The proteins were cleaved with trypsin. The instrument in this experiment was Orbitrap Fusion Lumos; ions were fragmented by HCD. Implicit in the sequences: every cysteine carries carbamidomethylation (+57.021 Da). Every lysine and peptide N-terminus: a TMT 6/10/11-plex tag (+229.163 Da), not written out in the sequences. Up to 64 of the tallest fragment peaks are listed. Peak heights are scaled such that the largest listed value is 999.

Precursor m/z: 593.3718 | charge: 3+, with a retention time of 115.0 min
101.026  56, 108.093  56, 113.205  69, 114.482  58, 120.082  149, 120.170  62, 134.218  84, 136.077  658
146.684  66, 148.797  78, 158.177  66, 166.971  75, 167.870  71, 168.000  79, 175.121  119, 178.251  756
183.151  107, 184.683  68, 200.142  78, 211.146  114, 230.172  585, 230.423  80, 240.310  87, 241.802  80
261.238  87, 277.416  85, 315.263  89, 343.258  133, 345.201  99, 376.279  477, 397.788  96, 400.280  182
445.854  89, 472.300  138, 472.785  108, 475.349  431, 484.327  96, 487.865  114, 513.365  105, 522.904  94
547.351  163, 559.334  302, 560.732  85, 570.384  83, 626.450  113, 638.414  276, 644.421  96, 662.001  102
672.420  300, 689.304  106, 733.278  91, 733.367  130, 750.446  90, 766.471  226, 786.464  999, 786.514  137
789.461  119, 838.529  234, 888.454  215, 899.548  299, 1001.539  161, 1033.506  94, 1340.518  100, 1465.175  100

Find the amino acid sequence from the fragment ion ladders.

The 3+ precursor ion, m/z 593.3718, has neutral mass 1777.094 Da.

Beginning at water plus a proton (19.018), read the y ions from the C-terminus:
y1 376.279: +357.261 = K(+229.16)
y2 475.349: +99.070 = V
y3 638.414: +163.065 = Y
y4 766.471: +128.057 = Q
Gap between the last y ion and the whole peptide (MH+): 1011.63 = a gap that this step does not resolve

The b ladder begins at 1.007 (a proton) and is read from the N-terminus:
b1 343.258: +342.251 = L/I with the terminal +229.16
b2 472.300: +129.042 = E
b3 559.334: +87.034 = S
b4 672.420: +113.086 = L/I
b5 786.464: +114.044 = N
b6 899.548: +113.084 = L/I

From b 899.548, y 766.471 and the neutral mass: 113.09 = L/I

IESLNLIQYVK, calculated mass 1777.076 Da, is the peptide that was matched. Caveat: nothing in these steps tells L from I.

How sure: 99%
Annotation: [(376.279, "y1"), (475.349, "y2"), (638.414, "y3"), (766.471, "y4"), (343.258, "b1"), (472.300, "b2"), (559.334, "b3"), (672.420, "b4"), (786.464, "b5"), (899.548, "b6"), (315.263, "a1"), (644.421, "a4"), (136.077, "imm. Y"), (230.172, "whole tag")]